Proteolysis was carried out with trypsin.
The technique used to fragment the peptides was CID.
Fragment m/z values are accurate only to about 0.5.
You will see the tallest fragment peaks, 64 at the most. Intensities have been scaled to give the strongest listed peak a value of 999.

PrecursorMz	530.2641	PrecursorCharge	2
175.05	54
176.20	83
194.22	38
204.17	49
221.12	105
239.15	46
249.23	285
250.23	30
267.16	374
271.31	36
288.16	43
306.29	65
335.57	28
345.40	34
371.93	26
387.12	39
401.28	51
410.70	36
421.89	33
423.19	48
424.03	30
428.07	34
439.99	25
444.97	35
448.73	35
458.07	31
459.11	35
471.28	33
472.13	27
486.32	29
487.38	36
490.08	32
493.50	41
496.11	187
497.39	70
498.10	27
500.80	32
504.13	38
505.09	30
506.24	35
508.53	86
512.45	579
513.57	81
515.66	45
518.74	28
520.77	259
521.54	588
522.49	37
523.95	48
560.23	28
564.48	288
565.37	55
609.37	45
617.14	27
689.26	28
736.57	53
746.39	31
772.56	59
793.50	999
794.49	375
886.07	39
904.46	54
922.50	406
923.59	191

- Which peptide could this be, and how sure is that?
  HEGGDYILR (confidence 0.99)

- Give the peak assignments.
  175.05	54 y1
176.20	83 ?
194.22	38 ?
204.17	49 ?
221.12	105 ?
239.15	46 a2
249.23	285 b2-H2O
250.23	30 ?
267.16	374 b2
271.31	36 y2-NH3
288.16	43 y2
306.29	65 b3-H2O
335.57	28 ?
345.40	34 ?
371.93	26 ?
387.12	39 ?
401.28	51 y3
410.70	36 ?
421.89	33 ?
423.19	48 ?
424.03	30 ?
428.07	34 ?
439.99	25 ?
444.97	35 ?
448.73	35 ?
458.07	31 ?
459.11	35 ?
471.28	33 ?
472.13	27 ?
486.32	29 ?
487.38	36 ?
490.08	32 ?
493.50	41 ?
496.11	187 b5
497.39	70 ?
498.10	27 ?
500.80	32 ?
504.13	38 ?
505.09	30 ?
506.24	35 ?
508.53	86 ?
512.45	579 ?
513.57	81 ?
515.66	45 ?
518.74	28 ?
520.77	259 ?
521.54	588 prec-H2O^2
522.49	37 ?
523.95	48 ?
560.23	28 ?
564.48	288 y4
565.37	55 y4+i
609.37	45 ?
617.14	27 ?
689.26	28 ?
736.57	53 y6
746.39	31 ?
772.56	59 ?
793.50	999 y7
794.49	375 y7+i
886.07	39 ?
904.46	54 y8-H2O
922.50	406 y8
923.59	191 y8+i

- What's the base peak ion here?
  m/z 793.50 is y7: the last 7 residues (GGDYILR), charge 1+.

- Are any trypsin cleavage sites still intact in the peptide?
  None.

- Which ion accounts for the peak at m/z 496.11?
  m/z 496.11 represents b5, namely the first 5 residues (HEGGD), charge 1+.